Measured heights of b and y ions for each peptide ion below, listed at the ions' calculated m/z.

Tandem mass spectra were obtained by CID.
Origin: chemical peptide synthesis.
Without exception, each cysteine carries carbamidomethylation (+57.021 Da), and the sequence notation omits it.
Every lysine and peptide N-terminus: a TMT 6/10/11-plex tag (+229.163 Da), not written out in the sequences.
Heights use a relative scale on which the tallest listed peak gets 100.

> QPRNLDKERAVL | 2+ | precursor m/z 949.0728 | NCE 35
(358.229 20) (b1)|(458.309 25) (y4)|(472.808 1) (y6 2+)|(587.351 4) (y5)|(611.383 12) (b3)|
(643.885 6) (y9 2+)|(655.901 1) (b7 2+)|(720.422 12) (b8 2+)|(721.936 3) (y10 2+)|(725.426 16) (b4)|
(770.462 22) (y11 2+)|(798.473 30) (b9 2+)|(833.991 20) (b10 2+)|(838.510 13) (b5)|(883.526 74) (b11 2+)|
(944.609 59) (y6)|(953.537 100) (b6)|(1059.636 7) (y7)|(1172.720 6) (y8)|(1286.763 7) (y9)|
(1310.794 4) (b7)|(1439.837 26) (b8)|(1539.917 3) (y11)

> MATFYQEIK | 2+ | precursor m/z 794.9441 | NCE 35
(361.211 52) (b1)|(376.276 79) (y1)|(432.248 52) (b2)|(489.360 95) (y2)|(533.295 58) (b3)|
(618.402 45) (y3)|(680.364 66) (b4)|(746.461 52) (y4)|(843.427 52) (b5)|(909.524 93) (y5)|
(971.486 47) (b6)|(1056.593 68) (y6)|(1100.528 100) (b7)|(1157.640 62) (y7)|(1213.612 56) (b8)|
(1228.677 67) (y8)

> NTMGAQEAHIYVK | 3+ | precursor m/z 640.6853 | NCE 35
(344.213 1) (b1)|(376.276 52) (y1)|(445.261 13) (b2)|(475.344 25) (y2)|(480.297 8) (y6 2+)|
(576.301 12) (b3)|(585.282 100) (b9 2+)|(608.848 4) (y8 2+)|(633.323 5) (b4)|(672.877 1) (y10 2+)|
(704.360 9) (b5)|(723.356 20) (b11 2+)|(738.398 1) (y11 2+)|(751.492 42) (y4)|(772.890 12) (b12 2+)|
(788.921 2) (y12 2+)|(832.418 6) (b6)|(888.550 8) (y5)|(959.588 2) (y6)|(961.461 16) (b7)|
(1032.498 47) (b8)

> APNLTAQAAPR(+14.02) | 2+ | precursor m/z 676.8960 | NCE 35
(286.187 3) (y2)|(301.207 32) (b1)|(357.224 2) (y3)|(428.262 3) (y4)|(512.303 5) (b3)|
(526.796 5) (y10 2+)|(556.320 4) (y5)|(625.387 9) (b4)|(627.357 9) (y6)|(726.435 7) (b5)|
(728.405 12) (y7)|(797.472 6) (b6)|(841.489 6) (y8)|(925.530 6) (b7)|(955.532 3) (y9)|
(996.568 10) (b8)|(1052.585 100) (y10)|(1067.605 28) (b9)|(1164.657 2) (b10)

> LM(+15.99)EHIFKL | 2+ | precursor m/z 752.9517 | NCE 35
(489.360 25) (y2)|(619.332 25) (b3)|(636.428 75) (y3)|(687.404 100) (b7 2+)|(869.475 25) (b5)|
(886.571 50) (y5)

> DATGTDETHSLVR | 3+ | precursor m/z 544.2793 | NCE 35
(175.119 10) (y1)|(274.187 8) (y2)|(306.185 39) (y5 2+)|(345.197 8) (b1)|(356.709 22) (y6 2+)|
(387.271 24) (y3)|(416.234 8) (b2)|(421.230 16) (y7 2+)|(474.303 100) (y4)|(478.743 13) (y8 2+)|
(517.282 25) (b3)|(529.267 11) (y9 2+)|(557.778 5) (y10 2+)|(574.303 19) (b4)|(579.267 21) (b9 2+)|
(608.302 4) (y11 2+)|(611.362 69) (y5)|(622.783 26) (b10 2+)|(643.820 5) (y12 2+)|(675.351 19) (b5)|
(679.325 11) (b11 2+)|(712.410 30) (y6)|(728.859 17) (b12 2+)|(790.378 66) (b6)|(841.453 8) (y7)|
(919.421 32) (b7)|(956.480 6) (y8)|(1020.468 22) (b8)

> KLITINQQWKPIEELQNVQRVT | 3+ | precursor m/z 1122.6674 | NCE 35
(350.760 1) (b2 2+)|(375.235 1) (y3)|(407.302 2) (b3 2+)|(457.826 4) (b4 2+)|(503.294 3) (y4)|
(571.389 4) (b6 2+)|(587.428 18) (b1)|(602.362 3) (y5)|(608.320 1) (y10 2+)|(635.418 6) (b7 2+)|
(699.448 20) (b8 2+)|(700.512 11) (b2)|(716.405 5) (y6)|(792.487 5) (b9 2+)|(813.596 14) (b3)|
(844.464 8) (y7)|(892.017 17) (y13 2+)|(914.644 9) (b4)|(957.548 55) (y8)|(971.116 91) (b10 2+)|
(985.057 11) (y14 2+)|(1019.643 7) (b11 2+)|(1027.728 17) (b5)|(1049.086 6) (y15 2+)|(1076.185 24) (b12 2+)|
(1086.590 30) (y9)|(1140.706 20) (b13 2+)|(1141.771 9) (b6)|(1170.137 6) (y17 2+)|(1205.227 14) (b14 2+)|
(1215.633 11) (y10)|(1226.679 5) (y18 2+)|(1261.769 5) (b15 2+)|(1269.829 14) (b7)|(1277.203 6) (y19 2+)|
(1325.799 12) (b16 2+)|(1328.717 4) (y11)|(1333.745 8) (y20 2+)|(1382.820 16) (b17 2+)|(1390.287 15) (y21 2+)|
(1397.888 13) (b8)|(1425.770 100) (y12)|(1432.354 11) (b18 2+)|(1496.384 9) (b19 2+)|(1574.434 6) (b20 2+)|
(1583.967 11) (b9)|(1783.027 8) (y13)|(1941.225 3) (b10)|(1969.107 4) (y14)

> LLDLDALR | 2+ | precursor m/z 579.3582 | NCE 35
(175.119 9) (y1)|(288.203 1) (y2)|(343.254 12) (b1)|(359.240 92) (y3)|(456.338 9) (b2)|
(474.267 4) (y4)|(571.365 73) (b3)|(587.351 57) (y5)|(684.449 6) (b4)|(702.378 8) (y6)|
(799.476 100) (b5)|(815.462 15) (y7)|(870.513 23) (b6)|(983.597 14) (b7)

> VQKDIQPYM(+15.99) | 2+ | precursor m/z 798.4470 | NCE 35
(329.117 12) (y2)|(426.169 40) (y3)|(457.297 2) (b2)|(465.295 33) (b4 2+)|(521.837 11) (b5 2+)|
(554.228 6) (y4)|(585.866 100) (b6 2+)|(634.392 19) (b7 2+)|(667.312 6) (y5)|(715.924 57) (b8 2+)|
(782.339 21) (y6)|(814.555 2) (b3)|(929.582 27) (b4)|(1042.666 16) (b5)|(1139.597 4) (y7)|
(1170.725 87) (b6)|(1267.655 4) (y8)